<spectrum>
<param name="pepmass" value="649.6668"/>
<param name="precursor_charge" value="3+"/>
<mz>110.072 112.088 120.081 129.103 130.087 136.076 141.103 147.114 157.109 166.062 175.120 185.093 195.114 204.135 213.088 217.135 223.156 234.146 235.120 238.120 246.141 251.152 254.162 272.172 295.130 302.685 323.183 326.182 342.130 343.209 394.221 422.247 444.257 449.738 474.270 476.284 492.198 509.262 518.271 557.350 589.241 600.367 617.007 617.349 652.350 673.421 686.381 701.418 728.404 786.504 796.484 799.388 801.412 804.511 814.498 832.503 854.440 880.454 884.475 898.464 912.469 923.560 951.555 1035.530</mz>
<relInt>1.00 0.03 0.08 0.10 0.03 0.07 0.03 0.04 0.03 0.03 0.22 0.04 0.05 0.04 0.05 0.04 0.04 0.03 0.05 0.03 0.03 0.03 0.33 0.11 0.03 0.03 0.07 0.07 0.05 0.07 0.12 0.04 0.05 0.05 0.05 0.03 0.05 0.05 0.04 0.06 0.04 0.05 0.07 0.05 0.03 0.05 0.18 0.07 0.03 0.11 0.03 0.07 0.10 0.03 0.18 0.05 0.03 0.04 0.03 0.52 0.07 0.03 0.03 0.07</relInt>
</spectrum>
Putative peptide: RPS(+79.97)APPILHPDELTPAR 99%
Calculated monoisotopic mass: 1945.9775 Da
Precursor mass error: +0.5 ppm
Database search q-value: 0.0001
From protein: IDC1 protein (ham-5, V5IN79)
Protein's organism: Neurospora crassa
Observed mass: 1945.979 Da
Labelled peaks: [(175.120, "y1"), (343.209, "y3"), (444.257, "y4"), (557.350, "y5"), (686.381, "y6"), (801.412, "y7"), (898.464, "y8"), (449.738, "y8 2+"), (1035.530, "y9"), (518.271, "y9 2+"), (728.404, "y13 2+"), (254.162, "b2"), (492.198, "b4"), (589.241, "b5"), (295.130, "b5 2+"), (799.388, "b7"), (912.469, "b8"), (157.109, "y1-H2O"), (326.182, "y3-NH3"), (880.454, "y8-H2O"), (509.262, "y9-H2O 2+"), (323.183, "b3-H3PO4"), (394.221, "b4-H3PO4"), (246.141, "b5-H3PO4 2+"), (701.418, "b7-H3PO4"), (814.498, "b8-H3PO4"), (951.555, "b9-H3PO4"), (476.284, "b9-H3PO4 2+"), (884.475, "a8"), (617.007, "precursor-H3PO4 3+"), (185.093, "internal-PD-CO"), (195.114, "internal-PP"), (213.088, "internal-PD"), (223.156, "internal-LH-CO"), (235.120, "internal-HP"), (251.152, "internal-LH"), (342.130, "internal-PDE"), (110.072, "imm. H"), (112.088, "imm. R-NH3")]

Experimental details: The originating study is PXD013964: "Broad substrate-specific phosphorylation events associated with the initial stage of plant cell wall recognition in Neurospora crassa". Species of origin: Neurospora crassa. Conditions of this sample: strain: FGSC 2489; genotype: wild type; medium: Vogel's salts, pre-grown on 2% sucrose; treatment: cellobiose; dose: 0.5%; time: 2 minute; extract: IMAC phosphopeptide enrichment. Protein cleavage by trypsin. Run on Q Exactive.